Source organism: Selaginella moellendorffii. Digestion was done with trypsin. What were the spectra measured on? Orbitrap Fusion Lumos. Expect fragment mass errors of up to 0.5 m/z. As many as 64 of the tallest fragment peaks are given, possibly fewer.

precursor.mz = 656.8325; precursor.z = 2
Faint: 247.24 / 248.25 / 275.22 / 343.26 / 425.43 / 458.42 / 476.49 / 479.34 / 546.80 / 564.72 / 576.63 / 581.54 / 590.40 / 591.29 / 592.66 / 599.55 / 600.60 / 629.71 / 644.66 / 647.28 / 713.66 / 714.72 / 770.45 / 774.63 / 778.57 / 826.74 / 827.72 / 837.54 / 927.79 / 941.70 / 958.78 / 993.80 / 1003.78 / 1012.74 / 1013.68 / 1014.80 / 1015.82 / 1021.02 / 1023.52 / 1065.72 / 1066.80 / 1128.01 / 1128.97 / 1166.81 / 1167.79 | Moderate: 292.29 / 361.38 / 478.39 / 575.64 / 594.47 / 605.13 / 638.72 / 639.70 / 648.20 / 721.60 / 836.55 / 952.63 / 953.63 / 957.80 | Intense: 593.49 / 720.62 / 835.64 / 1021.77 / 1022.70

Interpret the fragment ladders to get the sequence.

A neutral mass of 1311.650 Da follows from the precursor at m/z 656.8325 with charge 2+.

y series, read from the C-terminus, beginning at water plus a proton (19.018):
y? 361.38: +342.36 = a mass that would fit R + W
y? 476.49: +115.11 = D
y? 720.62: +244.13 = a mass that would fit D + E, or F + P, or L/I + M, or M(+15.99) + P
y? 835.64: +115.02 = D
y? 1021.77: +186.13 = W
Last y ion to MH+: 290.89 = a mass that would fit K/Q + Y

b ladder, read from the N-terminal end, beginning with a proton (1.007):
b2 292.29: +291.28 = a mass that would fit K/Q + Y
b3 478.39: +186.10 = W
b4 593.49: +115.10 = D
b? 952.63: +359.14 = unidentified residues
b? 1065.72: +113.09 = L/I
b? 1166.81: +101.09 = T
MH+ - H2O - last b ion: 127.84 = K/Q

What the steps support is [291.28 Da]WD[244.13 Da]DLT(K/Q); they leave the rest open. L stands for leucine or isoleucine, which have the same mass.

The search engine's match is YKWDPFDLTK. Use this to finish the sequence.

- YK: calculated 291.158, observed 291.28
- PF: calculated 244.121, observed 244.13
Total: 1311.650 Da calculated, 1311.650 Da from the precursor.

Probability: 99%
Ion assignments: b2 292.29; y3 361.38; y4-H2O 458.42; y4 476.49; b3 478.39; b3 13C 479.34; b4 593.49; b4 13C 594.47; precursor-H2O 2+ 648.20; y6 720.62; y6 13C 721.60; y7 835.64; y7 13C 836.55; b7 952.63; b7 13C 953.63; y8 1021.77; y8 13C 1022.70; b8 1065.72; b8 13C 1066.80; b9 1166.81; b9 13C 1167.79